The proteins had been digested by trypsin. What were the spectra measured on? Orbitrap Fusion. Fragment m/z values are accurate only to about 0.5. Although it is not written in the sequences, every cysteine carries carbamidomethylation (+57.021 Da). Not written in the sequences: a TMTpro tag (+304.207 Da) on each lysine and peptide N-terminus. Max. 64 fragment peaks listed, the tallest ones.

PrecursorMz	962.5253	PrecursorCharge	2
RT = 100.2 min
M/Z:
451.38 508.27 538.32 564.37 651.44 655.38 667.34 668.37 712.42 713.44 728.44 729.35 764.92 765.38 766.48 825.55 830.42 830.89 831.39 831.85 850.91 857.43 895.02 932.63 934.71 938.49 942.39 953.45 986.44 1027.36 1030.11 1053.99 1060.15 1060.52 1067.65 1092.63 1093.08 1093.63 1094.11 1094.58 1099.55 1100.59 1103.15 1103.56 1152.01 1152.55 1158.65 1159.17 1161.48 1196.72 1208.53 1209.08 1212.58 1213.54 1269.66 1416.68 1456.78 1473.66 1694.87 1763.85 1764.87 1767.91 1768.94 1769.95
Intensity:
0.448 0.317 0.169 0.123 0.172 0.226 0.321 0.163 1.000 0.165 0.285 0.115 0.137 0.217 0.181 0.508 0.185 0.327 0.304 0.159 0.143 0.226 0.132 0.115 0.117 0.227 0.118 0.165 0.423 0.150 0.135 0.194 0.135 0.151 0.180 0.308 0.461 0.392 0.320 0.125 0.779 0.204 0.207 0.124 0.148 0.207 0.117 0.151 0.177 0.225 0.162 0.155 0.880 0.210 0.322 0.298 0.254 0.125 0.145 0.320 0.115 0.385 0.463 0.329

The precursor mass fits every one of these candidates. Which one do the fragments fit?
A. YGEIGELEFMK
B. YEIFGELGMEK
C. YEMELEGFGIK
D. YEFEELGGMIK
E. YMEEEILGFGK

E: YMEEEILGFGK. How many b and y ions match? 7 for A, 7 for B, 10 for C, 5 for D and 17 for E.

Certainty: 99%
Fragment matches:
  451.38 y1
  508.27 y2
  655.38 y3
  712.42 y4
  713.44 y4 13C
  728.44 b3
  729.35 b3 13C
  825.55 y5
  857.43 b4
  938.49 y6
  953.45 p-H2O²⁺
  986.44 b5
  1067.65 y7
  1099.55 b6
  1100.59 b6 13C
  1196.72 y8
  1212.58 b7
  1213.54 b7 13C
  1269.66 b8
  1416.68 b9
  1456.78 y10
  1473.66 b10